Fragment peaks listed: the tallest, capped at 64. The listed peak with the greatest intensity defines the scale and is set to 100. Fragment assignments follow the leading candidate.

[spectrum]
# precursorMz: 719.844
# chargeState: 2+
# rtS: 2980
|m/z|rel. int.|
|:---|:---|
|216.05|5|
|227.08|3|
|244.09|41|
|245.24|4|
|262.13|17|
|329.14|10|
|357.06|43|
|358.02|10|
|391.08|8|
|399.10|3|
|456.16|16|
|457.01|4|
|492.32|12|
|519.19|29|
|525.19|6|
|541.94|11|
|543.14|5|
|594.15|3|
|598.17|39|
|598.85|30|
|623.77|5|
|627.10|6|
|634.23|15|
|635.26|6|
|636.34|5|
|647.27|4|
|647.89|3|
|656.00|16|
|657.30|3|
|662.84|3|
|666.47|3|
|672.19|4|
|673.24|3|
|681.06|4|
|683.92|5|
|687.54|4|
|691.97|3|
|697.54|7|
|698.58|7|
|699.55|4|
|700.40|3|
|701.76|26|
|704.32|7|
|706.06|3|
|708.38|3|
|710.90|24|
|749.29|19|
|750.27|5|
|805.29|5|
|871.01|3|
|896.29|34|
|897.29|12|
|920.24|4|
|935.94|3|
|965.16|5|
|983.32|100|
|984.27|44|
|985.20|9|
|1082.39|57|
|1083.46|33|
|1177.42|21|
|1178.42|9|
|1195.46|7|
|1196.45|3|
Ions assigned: 216.05 [a2], 244.09 [b2], 262.13 [y2], 329.14 [a3], 357.06 [b3], 358.02 [b3 iso1], 391.08 [y3], 456.16 [b4], 457.01 [b4 iso1], 492.32 [y8²⁺], 519.19 [y4], 525.19 [b5-H2O], 541.94 [y9²⁺], 543.14 [b5], 598.17 [y10²⁺], 634.23 [y5], 635.26 [y5 iso1], 656.00 [y11²⁺], 672.19 [b6-H2O], 710.90 [precursor-H2O²⁺], 749.29 [y6], 750.27 [y6 iso1], 805.29 [b7], 896.29 [y7], 897.29 [y7 iso1], 920.24 [b8], 983.32 [y8], 984.27 [y8 iso1], 1082.39 [y9], 1083.46 [y9 iso1], 1177.42 [b10], 1178.42 [b10 iso1], 1195.46 [y10], 1196.45 [y10 iso1]
Assignment: (cam)-ADIVSFDDKESR 75%
Measured neutral mass: 1437.673 Da

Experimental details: Organism: Pieris rapae rapae. Conditions of this sample: health: wild-caught adult male. Protein cleavage by trypsin. Instrument and fragmentation method: Orbitrap Fusion Lumos, CID. Fragments were measured at unit resolution, so match them within 0.5 m/z.